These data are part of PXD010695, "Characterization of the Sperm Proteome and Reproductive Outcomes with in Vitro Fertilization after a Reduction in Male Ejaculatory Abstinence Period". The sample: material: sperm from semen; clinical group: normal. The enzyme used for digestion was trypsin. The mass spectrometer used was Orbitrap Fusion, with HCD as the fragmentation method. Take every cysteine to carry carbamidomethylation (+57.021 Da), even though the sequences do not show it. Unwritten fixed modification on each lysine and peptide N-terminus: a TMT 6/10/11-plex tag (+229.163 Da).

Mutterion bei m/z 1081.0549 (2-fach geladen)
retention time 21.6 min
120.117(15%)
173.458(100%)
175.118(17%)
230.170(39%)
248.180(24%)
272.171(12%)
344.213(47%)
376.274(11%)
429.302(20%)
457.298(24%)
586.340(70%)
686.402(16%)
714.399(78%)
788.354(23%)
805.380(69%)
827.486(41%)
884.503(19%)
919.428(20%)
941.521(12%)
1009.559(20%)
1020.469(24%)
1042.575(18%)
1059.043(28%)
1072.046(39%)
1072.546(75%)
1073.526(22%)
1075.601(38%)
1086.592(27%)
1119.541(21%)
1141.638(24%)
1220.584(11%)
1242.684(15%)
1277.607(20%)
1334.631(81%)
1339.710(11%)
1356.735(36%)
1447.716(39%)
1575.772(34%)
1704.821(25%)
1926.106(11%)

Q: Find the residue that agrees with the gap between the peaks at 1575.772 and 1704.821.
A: They sit 129.049 apart, and that matches glutamate (E) (residue mass 129.043).

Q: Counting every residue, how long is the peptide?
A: Number of residues: 20.

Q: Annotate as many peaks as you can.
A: y1 (175.118); whole tag (230.170); b1 (344.213); a2 (429.302); b2 (457.298); b3 (586.340); a4 (686.402); b4 (714.399); y9-NH3 (788.354); y9 (805.380); b5 (827.486); b6 (884.503); y10 (919.428); b7 (941.521); y11 (1020.469); b8 (1042.575); p-H2O++ (1072.046); p-NH3++ (1072.546); y12 (1119.541); b9 (1141.638); y13 (1220.584); b10 (1242.684); y14 (1277.607); y15 (1334.631); b11-NH3 (1339.710); b11 (1356.735); y16 (1447.716); y17 (1575.772); y18 (1704.821)

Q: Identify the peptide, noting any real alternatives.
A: NLEQLGGTVTNPGGSGTSSR
Probability: 0.99